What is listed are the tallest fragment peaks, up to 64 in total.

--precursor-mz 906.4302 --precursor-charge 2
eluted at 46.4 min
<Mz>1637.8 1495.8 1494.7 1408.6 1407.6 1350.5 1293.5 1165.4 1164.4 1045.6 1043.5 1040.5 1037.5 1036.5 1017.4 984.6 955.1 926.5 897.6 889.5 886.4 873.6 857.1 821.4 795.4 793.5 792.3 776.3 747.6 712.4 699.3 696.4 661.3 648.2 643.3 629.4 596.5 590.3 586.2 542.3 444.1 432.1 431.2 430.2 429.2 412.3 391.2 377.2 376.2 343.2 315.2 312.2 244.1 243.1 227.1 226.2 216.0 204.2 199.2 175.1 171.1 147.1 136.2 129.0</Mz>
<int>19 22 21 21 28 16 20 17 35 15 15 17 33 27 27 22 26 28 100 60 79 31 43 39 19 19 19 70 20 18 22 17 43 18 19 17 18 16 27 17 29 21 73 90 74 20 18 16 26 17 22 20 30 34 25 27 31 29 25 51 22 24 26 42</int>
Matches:
1) VAFSGGEFQLN(deam)ADRDGK (99%)
Elemental formula: C78H118N22O28
Monoisotopic mass: 1810.8486 Da
Precursor error: -1.5 ppm
Intensity explained: 42%
Bonds covered: 14 of 16
Order taken from the database: D13-D15
Marked peaks: 129.0 -> y1-H2O; 147.1 -> y1; 171.1 -> b2; 204.2 -> y2; 444.1 -> b5-H2O; 590.3 -> y5; 643.3 -> y6-H2O; 648.2 -> b7; 661.3 -> y6; 776.3 -> y7; 795.4 -> b8; 821.4 -> y15++; 857.1 -> y16++; 889.5 -> y8; 897.6 -> prec-H2O++; 1017.4 -> y9; 1036.5 -> b10; 1164.4 -> y10; 1165.4 -> y10 isotope; 1293.5 -> y11; 1350.5 -> y12; 1407.6 -> y13; 1408.6 -> y13 isotope; 1494.7 -> y14; 1495.8 -> y14 isotope

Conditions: Protease: trypsin. Instrument used: Orbitrap Fusion. Fragmentation used: HCD. MS2 resolution: low (0.5 m/z tolerance).